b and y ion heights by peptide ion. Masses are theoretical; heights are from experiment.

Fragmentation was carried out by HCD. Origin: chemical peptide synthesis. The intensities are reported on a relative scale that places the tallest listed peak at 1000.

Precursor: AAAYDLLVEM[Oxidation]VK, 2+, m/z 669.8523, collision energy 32
143.081 = 1000 (b(2))
147.113 = 107 (y(1))
214.119 = 908 (b(3))
246.181 = 97 (y(2))
377.182 = 46 (b(4))
393.217 = 330 (y(3))
492.209 = 146 (b(5))
522.259 = 623 (y(4))
563.297 = 10 (y(9)++)
605.293 = 112 (b(6))
621.328 = 978 (y(5))
718.377 = 63 (b(7))
734.412 = 889 (y(6))
817.445 = 21 (b(8))
847.496 = 501 (y(7))
962.523 = 808 (y(8))
1125.586 = 386 (y(9))
1196.623 = 197 (y(10))
1267.660 = 10 (y(11))

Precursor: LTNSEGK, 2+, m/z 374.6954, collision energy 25
147.113 = 146 (y(1))
204.134 = 188 (y(2))
215.139 = 324 (b(2))
333.177 = 26 (y(3))
420.209 = 153 (y(4))
534.252 = 1000 (y(5))
635.299 = 963 (y(6))

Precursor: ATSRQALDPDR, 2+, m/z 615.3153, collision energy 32
175.119 = 171 (y(1))
387.199 = 495 (y(3))
416.225 = 13 (b(4))
502.226 = 8 (y(4))
615.310 = 1000 (y(5))
615.321 = 1000 (b(6))
686.347 = 12 (y(6))
728.405 = 12 (b(7))
814.405 = 12 (y(7))
843.432 = 474 (b(8))
1055.512 = 52 (b(10))

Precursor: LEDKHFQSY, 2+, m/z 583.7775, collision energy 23
182.081 = 124 (y(1))
243.134 = 360 (b(2))
269.113 = 617 (y(2))
358.161 = 116 (b(3))
385.695 = 12 (b(6)++)
397.172 = 132 (y(3))
405.201 = 24 (y(6)++)
449.725 = 542 (b(7)++)
462.714 = 399 (y(7)++)
486.256 = 55 (b(4))
493.241 = 1000 (b(8)++)
527.235 = 302 (y(8)++)
544.240 = 114 (y(4))
623.315 = 98 (b(5))
681.299 = 102 (y(5))
770.383 = 178 (b(6))
809.394 = 90 (y(6))
898.442 = 336 (b(7))
924.421 = 328 (y(7))
985.474 = 27 (b(8))
1053.464 = 68 (y(8))

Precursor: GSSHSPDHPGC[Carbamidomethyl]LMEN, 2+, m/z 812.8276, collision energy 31
133.061 = 113 (y(1))
262.103 = 117 (y(2))
369.152 = 388 (b(4))
393.144 = 134 (y(3))
403.165 = 58 (b(8)++)
451.691 = 25 (b(9)++)
456.184 = 810 (b(5))
480.202 = 127 (b(10)++)
506.228 = 60 (y(4))
553.237 = 28 (b(6))
560.217 = 882 (b(11)++)
616.759 = 1000 (b(12)++)
666.259 = 38 (y(5))
668.263 = 313 (b(7))
682.280 = 535 (b(13)++)
697.285 = 74 (y(12)++)
723.280 = 83 (y(6))
740.801 = 45 (y(13)++)
746.801 = 590 (b(14)++)
784.317 = 27 (y(14)++)
805.322 = 946 (b(8))
820.333 = 866 (y(7))
957.392 = 152 (y(8))
959.397 = 79 (b(10))
1072.419 = 49 (y(9))
1119.427 = 114 (b(11))
1169.471 = 585 (y(10))
1232.511 = 169 (b(12))
1256.503 = 357 (y(11))
1363.552 = 137 (b(13))
1393.562 = 30 (y(12))
1492.594 = 58 (b(14))